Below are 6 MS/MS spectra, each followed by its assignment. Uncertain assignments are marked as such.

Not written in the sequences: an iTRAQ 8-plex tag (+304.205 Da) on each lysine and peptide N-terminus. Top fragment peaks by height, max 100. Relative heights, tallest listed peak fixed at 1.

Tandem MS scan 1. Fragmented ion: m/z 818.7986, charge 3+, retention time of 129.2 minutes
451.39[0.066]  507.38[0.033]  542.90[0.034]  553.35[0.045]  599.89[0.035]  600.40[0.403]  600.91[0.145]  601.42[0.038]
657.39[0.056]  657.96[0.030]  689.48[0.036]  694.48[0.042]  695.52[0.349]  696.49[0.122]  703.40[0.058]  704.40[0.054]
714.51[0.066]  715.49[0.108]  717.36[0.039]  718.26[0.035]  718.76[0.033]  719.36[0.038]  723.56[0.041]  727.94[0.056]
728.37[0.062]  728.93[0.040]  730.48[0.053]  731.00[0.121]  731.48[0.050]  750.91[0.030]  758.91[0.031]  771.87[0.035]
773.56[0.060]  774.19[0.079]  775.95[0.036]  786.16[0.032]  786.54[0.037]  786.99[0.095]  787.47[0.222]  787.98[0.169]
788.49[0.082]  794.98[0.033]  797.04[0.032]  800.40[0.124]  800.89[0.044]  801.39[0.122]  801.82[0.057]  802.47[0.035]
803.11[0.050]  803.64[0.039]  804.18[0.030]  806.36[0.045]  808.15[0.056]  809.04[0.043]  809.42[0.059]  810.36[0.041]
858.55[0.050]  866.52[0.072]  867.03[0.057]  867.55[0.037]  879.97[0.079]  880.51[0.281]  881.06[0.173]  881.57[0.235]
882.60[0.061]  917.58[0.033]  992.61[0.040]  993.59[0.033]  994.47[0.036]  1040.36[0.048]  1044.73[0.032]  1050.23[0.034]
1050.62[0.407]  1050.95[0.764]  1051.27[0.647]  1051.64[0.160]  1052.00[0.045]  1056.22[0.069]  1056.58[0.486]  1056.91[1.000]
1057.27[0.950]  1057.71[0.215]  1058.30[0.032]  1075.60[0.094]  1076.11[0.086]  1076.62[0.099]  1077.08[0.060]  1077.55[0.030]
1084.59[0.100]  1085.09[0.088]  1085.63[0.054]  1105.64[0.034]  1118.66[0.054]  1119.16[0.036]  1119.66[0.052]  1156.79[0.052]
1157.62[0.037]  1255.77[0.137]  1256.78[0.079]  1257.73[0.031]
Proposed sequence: FKEAN(+0.98)NFLWPFK (confidence 75%); alternatively FKEANN(+0.98)FLWPFK (confidence 20%)
These differ only in where the modification sits.
Precursor neutral mass: 2453.374 Da
What each peak is for the first candidate:
* 451.39 = y1
* 600.40 = b5++
* 695.52 = y3
* 696.49 = y3 13C
* 731.00 = b7++
* 787.47 = b8++
* 880.51 = b9++
* 881.57 = y4
* 882.60 = y4 13C
* 1084.59 = b4
* 1255.77 = y7
* 1256.78 = y7 13C

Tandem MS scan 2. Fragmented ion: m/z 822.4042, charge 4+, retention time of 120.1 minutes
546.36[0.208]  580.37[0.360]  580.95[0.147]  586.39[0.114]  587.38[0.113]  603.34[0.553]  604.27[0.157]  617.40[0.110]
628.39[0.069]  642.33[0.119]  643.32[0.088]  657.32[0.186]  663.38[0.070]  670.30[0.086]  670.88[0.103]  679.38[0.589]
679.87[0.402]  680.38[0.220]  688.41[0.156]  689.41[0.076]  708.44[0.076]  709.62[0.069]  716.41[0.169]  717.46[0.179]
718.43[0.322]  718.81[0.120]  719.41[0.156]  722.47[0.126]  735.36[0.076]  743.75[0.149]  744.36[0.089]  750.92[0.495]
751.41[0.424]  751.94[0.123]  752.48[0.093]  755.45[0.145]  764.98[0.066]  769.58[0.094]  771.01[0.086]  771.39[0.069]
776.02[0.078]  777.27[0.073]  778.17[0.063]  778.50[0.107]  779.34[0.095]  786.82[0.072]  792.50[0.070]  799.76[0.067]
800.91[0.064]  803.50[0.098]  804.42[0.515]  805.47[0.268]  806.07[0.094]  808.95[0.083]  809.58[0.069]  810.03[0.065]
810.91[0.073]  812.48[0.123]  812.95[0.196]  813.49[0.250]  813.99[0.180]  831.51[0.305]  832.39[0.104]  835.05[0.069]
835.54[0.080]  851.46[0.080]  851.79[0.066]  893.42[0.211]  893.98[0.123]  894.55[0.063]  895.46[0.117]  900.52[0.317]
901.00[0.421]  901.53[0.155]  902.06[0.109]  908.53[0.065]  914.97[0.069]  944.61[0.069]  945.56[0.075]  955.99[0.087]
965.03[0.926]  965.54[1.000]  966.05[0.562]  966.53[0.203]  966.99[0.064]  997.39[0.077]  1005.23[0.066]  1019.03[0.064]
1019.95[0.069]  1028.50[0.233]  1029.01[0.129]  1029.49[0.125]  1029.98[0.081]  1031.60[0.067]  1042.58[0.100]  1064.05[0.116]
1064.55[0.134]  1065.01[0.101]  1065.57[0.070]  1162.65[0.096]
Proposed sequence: LQAALDNEAGGRPAMEPGN(+0.98)GSLDLGGDAAGR as its M+1 isotope (confidence 35%); alternatively LQAALDNEAGGR(+0.98)PAMEPGN(+0.98)GSLDLGGDAAGR (confidence 20%); alternatively LQAALDN(+0.98)EAGGRPAMEPGN(+0.98)GSLDLGGDAAGR (confidence 20%)
Precursor neutral mass: 3285.588 Da (M+1 peak)
What each peak is for the first candidate:
* 546.36 = y6 or b2
* 603.34 = y7
* 604.27 = y7 13C
* 617.40 = b3
* 679.38 = y15++
* 688.41 = b4
* 689.41 = b4 13C
* 716.41 = y8
* 750.92 = b12++
* 809.58 = y17++
* 831.51 = y9
* 832.39 = y9 13C
* 893.42 = y19++
* 900.52 = b15++
* 944.61 = y10
* 965.03 = b16++
* 1028.50 = y22++
* 1031.60 = y11
* 1064.05 = y23++

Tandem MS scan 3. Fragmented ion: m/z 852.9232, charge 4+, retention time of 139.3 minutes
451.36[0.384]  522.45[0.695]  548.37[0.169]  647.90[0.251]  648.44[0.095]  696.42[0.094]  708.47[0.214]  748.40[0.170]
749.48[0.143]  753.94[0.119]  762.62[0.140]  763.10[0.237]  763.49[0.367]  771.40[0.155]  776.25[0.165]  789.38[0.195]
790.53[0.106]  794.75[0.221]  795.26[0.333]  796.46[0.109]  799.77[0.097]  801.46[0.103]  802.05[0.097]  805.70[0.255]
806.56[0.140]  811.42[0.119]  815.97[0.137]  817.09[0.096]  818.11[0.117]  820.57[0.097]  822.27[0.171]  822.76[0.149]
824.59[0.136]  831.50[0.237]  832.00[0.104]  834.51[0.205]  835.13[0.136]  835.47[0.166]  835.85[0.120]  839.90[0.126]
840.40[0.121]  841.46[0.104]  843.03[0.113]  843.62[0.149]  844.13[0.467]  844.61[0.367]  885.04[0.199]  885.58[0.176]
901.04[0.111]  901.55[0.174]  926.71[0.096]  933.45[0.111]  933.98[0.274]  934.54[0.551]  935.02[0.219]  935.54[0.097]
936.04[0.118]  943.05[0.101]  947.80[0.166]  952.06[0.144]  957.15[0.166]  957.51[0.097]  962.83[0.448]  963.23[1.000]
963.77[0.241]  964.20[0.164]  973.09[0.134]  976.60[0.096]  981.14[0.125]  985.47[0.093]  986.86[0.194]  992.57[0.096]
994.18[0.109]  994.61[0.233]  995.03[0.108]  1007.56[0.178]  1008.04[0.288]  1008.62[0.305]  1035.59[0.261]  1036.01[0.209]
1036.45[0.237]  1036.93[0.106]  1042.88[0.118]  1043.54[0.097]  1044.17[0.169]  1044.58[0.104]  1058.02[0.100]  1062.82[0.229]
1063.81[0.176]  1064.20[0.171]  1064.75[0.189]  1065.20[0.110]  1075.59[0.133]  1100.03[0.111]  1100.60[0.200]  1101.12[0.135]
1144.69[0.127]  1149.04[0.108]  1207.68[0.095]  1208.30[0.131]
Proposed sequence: SGPFGQIFRPDN(+0.98)FVFGQSGAGN(+0.98)NWAK (confidence 50%); alternatively SGPFGQIFRPDN(+0.98)FVFGQ(+0.98)SGAGNNWAK (confidence 15%); alternatively SGPFGQIFRPDN(+0.98)FVFGQSGAGNN(+0.98)WAK (confidence 10%); alternatively SGPFGQ(+0.98)IFRPDNFVFGQSGAGN(+0.98)NWAK (confidence 10%)
These differ only in where the modification sits.
Precursor neutral mass: 3407.664 Da
What each peak is for the first candidate:
* 451.36 = y1
* 522.45 = y2
* 708.47 = y3
* 844.61 = y20+++
* 885.04 = b13++
* 934.54 = b14++
* 952.06 = y15++
* 994.61 = y6
* 1008.04 = b15++
* 1058.02 = y17++
* 1100.60 = b17++
* 1208.30 = b20++

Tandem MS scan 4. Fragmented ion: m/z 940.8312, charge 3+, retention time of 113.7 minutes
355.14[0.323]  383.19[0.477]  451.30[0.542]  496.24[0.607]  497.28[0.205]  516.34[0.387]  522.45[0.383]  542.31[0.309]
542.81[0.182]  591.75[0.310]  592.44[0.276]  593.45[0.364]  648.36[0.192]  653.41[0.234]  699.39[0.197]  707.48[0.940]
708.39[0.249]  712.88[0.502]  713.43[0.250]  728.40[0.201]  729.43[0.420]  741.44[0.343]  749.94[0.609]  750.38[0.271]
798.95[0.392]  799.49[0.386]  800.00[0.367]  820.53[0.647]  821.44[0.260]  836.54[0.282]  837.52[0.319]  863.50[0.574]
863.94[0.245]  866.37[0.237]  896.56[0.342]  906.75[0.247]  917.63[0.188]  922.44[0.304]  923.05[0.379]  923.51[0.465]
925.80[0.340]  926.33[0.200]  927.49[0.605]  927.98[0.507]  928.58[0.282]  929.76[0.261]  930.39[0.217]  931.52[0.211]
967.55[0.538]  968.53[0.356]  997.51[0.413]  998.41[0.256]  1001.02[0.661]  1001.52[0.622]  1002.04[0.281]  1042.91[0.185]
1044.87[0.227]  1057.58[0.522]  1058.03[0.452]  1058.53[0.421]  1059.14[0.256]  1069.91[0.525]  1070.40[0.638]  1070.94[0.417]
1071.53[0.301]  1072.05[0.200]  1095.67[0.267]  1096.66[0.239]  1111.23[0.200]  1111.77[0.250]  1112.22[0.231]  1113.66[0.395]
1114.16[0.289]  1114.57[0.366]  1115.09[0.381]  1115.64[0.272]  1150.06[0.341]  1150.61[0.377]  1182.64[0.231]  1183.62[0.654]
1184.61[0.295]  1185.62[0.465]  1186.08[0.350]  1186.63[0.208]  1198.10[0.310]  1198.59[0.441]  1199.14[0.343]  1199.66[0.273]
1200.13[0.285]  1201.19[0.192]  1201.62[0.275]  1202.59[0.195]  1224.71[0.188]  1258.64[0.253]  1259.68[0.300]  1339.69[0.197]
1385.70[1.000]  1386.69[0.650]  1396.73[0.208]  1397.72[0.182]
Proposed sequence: LGEHNIDVLEGN(+0.98)EQFINAAK (confidence 98%)
Error: -7.0 ppm; Explained intensity: 27%; Protein's organism: Sus scrofa; Precursor neutral mass: 2819.472 Da; Order not fixed by the main ion series: L1-D7
What each peak is:
* 451.30 = y1
* 522.45 = y2
* 542.31 = b7++
* 593.45 = y3
* 648.36 = b9++
* 707.48 = y4
* 708.39 = y4 13C
* 712.88 = b10++
* 741.44 = b4 or b11++
* 798.95 = b12++
* 820.53 = y5
* 821.44 = y5 13C
* 863.50 = b13++
* 967.55 = y6
* 1001.02 = b15++
* 1057.58 = b16++
* 1095.67 = y7
* 1150.06 = b18++
* 1182.64 = b8
* 1185.62 = b19++
* 1224.71 = y8
* 1339.69 = y9
* 1396.73 = y10
* 1397.72 = y10 13C

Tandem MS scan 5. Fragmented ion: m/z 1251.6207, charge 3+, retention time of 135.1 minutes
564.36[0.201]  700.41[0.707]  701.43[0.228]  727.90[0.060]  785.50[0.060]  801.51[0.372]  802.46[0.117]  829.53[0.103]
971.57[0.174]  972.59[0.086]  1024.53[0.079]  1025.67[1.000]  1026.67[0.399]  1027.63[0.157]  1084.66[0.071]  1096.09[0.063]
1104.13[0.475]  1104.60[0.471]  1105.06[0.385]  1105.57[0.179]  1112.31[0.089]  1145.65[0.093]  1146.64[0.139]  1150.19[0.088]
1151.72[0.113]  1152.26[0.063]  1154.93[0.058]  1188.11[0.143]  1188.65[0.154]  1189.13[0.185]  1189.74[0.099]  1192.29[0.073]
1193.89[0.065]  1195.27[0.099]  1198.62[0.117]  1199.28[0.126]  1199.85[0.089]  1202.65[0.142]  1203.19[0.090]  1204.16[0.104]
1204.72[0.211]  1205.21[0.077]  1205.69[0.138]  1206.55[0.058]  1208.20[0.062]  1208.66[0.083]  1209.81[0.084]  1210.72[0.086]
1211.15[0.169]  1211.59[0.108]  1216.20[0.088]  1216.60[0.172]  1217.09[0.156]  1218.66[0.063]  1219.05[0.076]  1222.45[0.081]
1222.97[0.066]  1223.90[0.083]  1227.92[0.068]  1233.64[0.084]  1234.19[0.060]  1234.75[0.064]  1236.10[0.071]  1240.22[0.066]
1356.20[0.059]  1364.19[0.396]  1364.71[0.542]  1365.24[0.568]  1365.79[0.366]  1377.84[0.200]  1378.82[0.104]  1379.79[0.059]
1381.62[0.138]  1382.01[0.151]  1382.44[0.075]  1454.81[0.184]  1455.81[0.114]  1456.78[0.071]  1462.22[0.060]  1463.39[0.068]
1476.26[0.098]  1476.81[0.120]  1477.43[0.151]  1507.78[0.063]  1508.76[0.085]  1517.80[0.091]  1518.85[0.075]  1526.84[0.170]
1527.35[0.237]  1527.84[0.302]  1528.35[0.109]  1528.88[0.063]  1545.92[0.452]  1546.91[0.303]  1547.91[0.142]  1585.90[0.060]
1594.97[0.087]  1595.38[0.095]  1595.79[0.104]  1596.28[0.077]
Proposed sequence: GAMPPAPVPPGTPAPPGPAAMMPDGTLGLTPPTTER as its M+1 isotope (confidence 30%)
Precursor neutral mass: 3751.840 Da (M+1 peak)
What each peak is:
* 564.36 = b3
* 700.41 = y6
* 701.43 = y6 13C
* 727.90 = y14++
* 801.51 = y7
* 802.46 = y7 13C
* 829.53 = b6
* 971.57 = y9
* 972.59 = y9 13C
* 1025.67 = b8
* 1026.67 = b8 13C
* 1084.66 = y10
* 1104.13 = y22++
* 1188.11 = y24++
* 1189.13 = b23-H2O++
* 1364.19 = y28++
* 1377.84 = b12
* 1378.82 = b12 13C
* 1454.81 = y14
* 1455.81 = y14 13C
* 1462.22 = y30++
* 1476.26 = b29++
* 1526.84 = b30++
* 1527.84 = b14-H2O
* 1545.92 = b14
* 1546.91 = b14 13C
* 1585.90 = y15
* 1594.97 = y33++

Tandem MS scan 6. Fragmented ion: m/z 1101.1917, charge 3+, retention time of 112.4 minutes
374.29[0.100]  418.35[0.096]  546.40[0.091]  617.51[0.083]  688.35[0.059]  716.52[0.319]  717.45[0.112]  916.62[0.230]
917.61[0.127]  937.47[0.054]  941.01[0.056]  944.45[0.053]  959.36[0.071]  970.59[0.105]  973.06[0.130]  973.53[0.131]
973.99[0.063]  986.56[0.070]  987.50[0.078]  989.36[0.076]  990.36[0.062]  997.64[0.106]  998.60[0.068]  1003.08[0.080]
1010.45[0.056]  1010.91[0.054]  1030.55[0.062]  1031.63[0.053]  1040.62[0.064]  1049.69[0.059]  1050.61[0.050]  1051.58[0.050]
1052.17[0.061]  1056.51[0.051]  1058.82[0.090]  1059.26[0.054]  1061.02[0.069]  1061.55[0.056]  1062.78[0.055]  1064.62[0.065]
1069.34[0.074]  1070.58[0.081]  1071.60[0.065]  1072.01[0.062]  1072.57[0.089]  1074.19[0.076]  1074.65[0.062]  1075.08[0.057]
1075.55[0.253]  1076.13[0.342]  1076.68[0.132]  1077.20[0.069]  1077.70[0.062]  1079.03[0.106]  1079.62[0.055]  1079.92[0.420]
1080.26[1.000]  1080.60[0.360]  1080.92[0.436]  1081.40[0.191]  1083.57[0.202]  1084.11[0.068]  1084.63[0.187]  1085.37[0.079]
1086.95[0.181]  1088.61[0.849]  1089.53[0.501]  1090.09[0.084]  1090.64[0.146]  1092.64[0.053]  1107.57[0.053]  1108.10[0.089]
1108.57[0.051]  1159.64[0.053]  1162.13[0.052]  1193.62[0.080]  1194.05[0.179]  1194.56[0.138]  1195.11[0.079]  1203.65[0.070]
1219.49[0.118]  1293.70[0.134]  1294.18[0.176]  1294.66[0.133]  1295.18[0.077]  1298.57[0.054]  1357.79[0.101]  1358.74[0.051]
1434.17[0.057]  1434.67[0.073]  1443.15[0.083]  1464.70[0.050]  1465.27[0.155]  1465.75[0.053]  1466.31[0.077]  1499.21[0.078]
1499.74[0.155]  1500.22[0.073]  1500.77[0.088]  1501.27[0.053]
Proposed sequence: LQAALDNEAGGRPAM(+15.99)EPGN(+0.98)GSLDLGGDAAGR (confidence 98%)
Error: -12.6 ppm; Explained intensity: 30%; Protein's organism: Rattus norvegicus; Precursor neutral mass: 3300.553 Da; Order not fixed by the main ion series: Q2-A3, L5-D6, A9-E16, P17-G18, G20-S21, L22-D23, L24-D27, A28-R31
What each peak is:
* 374.29 = y4
* 418.35 = b1
* 546.40 = y6 or b2
* 617.51 = b3
* 688.35 = b4
* 716.52 = y8
* 717.45 = y8 13C
* 916.62 = b6
* 917.61 = b6 13C
* 944.45 = y10
* 970.59 = y20-H2O++
* 973.06 = b16++
* 1030.55 = b7
* 1070.58 = y12-H2O
* 1072.01 = y23++
* 1088.61 = y12
* 1089.53 = y12 13C
* 1107.57 = b19++
* 1159.64 = b8
* 1193.62 = y25++
* 1203.65 = y13
* 1293.70 = b23++
* 1357.79 = y15
* 1358.74 = y15 13C
* 1443.15 = y30++

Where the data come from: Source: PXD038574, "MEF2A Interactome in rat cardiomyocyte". Taxon: Rattus norvegicus. Conditions of this sample: strain: Sprague Dawley; material: primary neonatal cardiomyocytes; treatment: anti-Flag immunoprecipitation; medium: DMEM/F12 with 10% fetal bovine serum; mixed conditions: 3 Flag-MEF2A transfected and 3 non-transfected control IPs. Digest: trypsin. Fragmentation was carried out by CID, with Orbitrap Fusion as the instrument. Expect fragment mass errors of up to 0.5 m/z.